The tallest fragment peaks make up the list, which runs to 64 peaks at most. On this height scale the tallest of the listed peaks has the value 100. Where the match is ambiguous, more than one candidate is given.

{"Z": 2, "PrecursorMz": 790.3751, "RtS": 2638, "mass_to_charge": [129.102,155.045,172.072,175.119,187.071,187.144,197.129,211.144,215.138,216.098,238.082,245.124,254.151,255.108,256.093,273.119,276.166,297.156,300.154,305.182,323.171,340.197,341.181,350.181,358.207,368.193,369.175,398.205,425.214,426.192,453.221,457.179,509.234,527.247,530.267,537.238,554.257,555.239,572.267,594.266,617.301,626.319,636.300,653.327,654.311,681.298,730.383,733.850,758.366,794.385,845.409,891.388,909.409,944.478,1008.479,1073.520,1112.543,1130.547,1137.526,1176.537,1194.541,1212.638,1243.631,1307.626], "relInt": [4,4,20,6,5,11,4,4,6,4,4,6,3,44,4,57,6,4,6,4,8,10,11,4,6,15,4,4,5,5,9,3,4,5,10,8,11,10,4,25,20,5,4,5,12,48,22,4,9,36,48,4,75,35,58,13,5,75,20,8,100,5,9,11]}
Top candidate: GNTLGEVDLSGNM[Oxidation]TR
Confidence in the match: secure, 99%
Modified residues: oxidation on M13 | Molecular formula: C62H106N20O26S | Share of listed intensity explained: 87% | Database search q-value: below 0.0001 | Measured neutral mass: 1578.736 Da
Labelled peaks:
155.045	b2-NH3
172.072	b2
175.119	y1
187.071	internal-GE
187.144	internal-TL-CO
197.129	internal-TL-H2O
215.138	internal-TL
216.098	internal-NT
245.124	a3
255.108	b3-H2O
256.093	b3-NH3
273.119	b3
276.166	y2
300.154	internal-LGE
368.193	b4-H2O
369.175	b4-NH3
425.214	b5-H2O
530.267	y5-CH4SO
554.257	b6-H2O
555.239	b6-NH3
572.267	b6
594.266	y5
617.301	y6-CH4SO
653.327	b7-H2O
654.311	y12 2+
681.298	y6
730.383	y7-CH4SO
794.385	y7
845.409	y8-CH4SO
909.409	y8
944.478	y9-CH4SO
1008.479	y9
1073.520	y10-CH4SO
1130.547	y11-CH4SO
1137.526	y10
1176.537	y11-H2O
1194.541	y11
1243.631	y12-CH4SO
1307.626	y12

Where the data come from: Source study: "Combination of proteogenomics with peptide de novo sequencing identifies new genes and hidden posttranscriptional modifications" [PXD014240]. The biological material was derived from Sordaria macrospora. Recorded for this sample: strain: R19027 (wild type); genotype: wild type; genome: PRJNA391581; material: mycelium; time: 7 days; medium: BMM liquid medium; method: trypsin digestion, pH 8. The proteins had been digested by trypsin.